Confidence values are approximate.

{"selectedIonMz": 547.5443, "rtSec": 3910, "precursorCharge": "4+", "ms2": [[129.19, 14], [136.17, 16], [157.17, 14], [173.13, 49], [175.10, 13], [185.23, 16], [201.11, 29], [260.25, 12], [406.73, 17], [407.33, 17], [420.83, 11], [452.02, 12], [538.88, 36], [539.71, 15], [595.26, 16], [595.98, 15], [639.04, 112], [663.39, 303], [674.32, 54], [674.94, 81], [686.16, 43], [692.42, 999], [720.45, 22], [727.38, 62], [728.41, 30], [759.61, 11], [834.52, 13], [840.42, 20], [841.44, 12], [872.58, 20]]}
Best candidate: ISSRPEGIASIVRDGLEMTR
Match confidence: 99%
Modified residues: none; Precursor error: +0.2 ppm; Share of listed intensity explained: 80%; Cleavages seen: 6 of 19; Protein match: MKIAA0297 protein (Tecpr2, Q6ZQE1); Species: Mus musculus; Observed mass: 2186.148 Da
What each peak is: {"692.42": "y19(3+)", "663.39": "y18(3+)", "639.04": "y11(2+)", "727.38": "b7", "674.32": "y12(2+)", "173.13": "a2", "538.88": "y9(2+)", "728.41": "b7 M+1", "201.11": "b2"}

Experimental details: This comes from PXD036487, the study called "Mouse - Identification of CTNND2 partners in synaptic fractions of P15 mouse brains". The sample material stems from Mus musculus. The sample: strain: Swiss; material: brain synaptic membrane fraction; time: postnatal day 15. Digestion was done with trypsin. Which instrument and fragmentation? Orbitrap Fusion and HCD. The fragment scans are low resolution (about ±0.5 m/z).